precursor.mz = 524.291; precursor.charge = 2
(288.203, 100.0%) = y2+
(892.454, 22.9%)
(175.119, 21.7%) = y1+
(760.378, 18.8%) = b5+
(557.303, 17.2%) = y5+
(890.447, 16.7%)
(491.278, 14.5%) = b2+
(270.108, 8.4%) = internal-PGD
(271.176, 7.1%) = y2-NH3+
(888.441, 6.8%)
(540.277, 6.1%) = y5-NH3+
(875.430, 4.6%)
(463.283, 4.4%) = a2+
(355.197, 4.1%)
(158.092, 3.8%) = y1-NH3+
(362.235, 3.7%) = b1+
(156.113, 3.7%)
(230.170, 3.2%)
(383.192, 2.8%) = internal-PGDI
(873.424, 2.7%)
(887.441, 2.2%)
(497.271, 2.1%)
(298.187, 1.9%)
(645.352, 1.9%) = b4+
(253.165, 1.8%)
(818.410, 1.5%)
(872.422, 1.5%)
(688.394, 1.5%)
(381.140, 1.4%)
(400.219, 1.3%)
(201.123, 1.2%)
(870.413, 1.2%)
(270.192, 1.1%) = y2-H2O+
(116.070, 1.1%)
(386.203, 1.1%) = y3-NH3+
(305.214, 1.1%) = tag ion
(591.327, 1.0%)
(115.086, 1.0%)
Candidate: (tmtpro)-GEPGDIR (moderate) / (tmtpro)-GEPGDLR (very low)
Observed mass: 1046.567 Da

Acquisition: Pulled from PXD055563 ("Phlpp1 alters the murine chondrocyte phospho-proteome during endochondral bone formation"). This one is from Mus musculus. Sample details: material: chondrocytes; extract: total protein (unenriched); fraction: 10. Proteins were cut into peptides with trypsin. Acquisition was done on Orbitrap Fusion Lumos.